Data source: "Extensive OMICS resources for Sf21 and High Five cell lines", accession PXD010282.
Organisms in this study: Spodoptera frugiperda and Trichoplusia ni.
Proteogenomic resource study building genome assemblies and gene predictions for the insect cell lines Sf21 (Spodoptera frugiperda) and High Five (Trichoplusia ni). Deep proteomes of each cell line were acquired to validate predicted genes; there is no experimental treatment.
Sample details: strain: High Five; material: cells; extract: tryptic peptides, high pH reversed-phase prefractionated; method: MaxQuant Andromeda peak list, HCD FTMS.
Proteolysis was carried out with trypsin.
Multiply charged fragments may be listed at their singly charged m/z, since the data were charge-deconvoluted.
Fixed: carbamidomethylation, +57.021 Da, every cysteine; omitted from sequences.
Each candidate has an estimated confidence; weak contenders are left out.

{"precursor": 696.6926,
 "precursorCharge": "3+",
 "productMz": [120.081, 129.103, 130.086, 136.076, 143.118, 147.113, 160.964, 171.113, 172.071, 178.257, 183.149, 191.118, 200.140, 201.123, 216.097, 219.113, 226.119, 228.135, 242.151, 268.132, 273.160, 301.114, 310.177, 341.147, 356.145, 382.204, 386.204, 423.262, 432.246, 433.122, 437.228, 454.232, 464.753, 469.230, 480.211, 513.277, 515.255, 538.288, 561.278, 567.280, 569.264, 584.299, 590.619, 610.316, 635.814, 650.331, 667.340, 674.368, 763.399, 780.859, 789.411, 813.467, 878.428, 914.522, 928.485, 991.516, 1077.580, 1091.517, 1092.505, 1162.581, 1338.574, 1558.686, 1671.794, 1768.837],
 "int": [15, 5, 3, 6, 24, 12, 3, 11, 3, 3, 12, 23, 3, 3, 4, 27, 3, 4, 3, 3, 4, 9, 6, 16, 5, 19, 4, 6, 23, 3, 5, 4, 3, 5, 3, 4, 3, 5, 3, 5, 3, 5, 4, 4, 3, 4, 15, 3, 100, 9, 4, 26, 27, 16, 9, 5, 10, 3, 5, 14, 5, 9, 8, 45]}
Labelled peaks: 147.113 -> y1 +K, 310.177 -> y2 +Y, 423.262 -> y3 +L, 538.288 -> y4 +D, 763.399 -> y6 +PQ, 382.204 -> y6++, 878.428 -> y7 +D, 991.516 -> y8 +L, 1162.581 -> y10 +GN, 171.113 -> b2 +AV, 228.135 -> b3 +G, 584.299 -> b6 +ENI, 129.103 -> y1-H2O, 130.086 -> y1-NH3, 567.280 -> b6-NH3, 667.340 -> b7-H2O, 143.118 -> a2, 200.140 -> a3, 172.071 -> internal GN, 226.119 -> internal PQ, 242.151 -> internal LQ, 301.114 -> internal GEN, 341.147 -> internal DPQ, 454.232 -> internal LDPQ, 136.076 -> Y immonium
Suggested sequence: AVGENITLQGNLDPQDLYK (0.99)
Modified residues: none
Theoretical neutral mass: 2087.0535 Da
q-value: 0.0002
Protein: Uroporphyrinogen decarboxylase (LOC113508348, A0A7E5X401)
Residues: 291-309
Species: Trichoplusia ni
Order taken from the database: A1-V2, E4-I6, T7-Q9, G10-N11, P14-Q15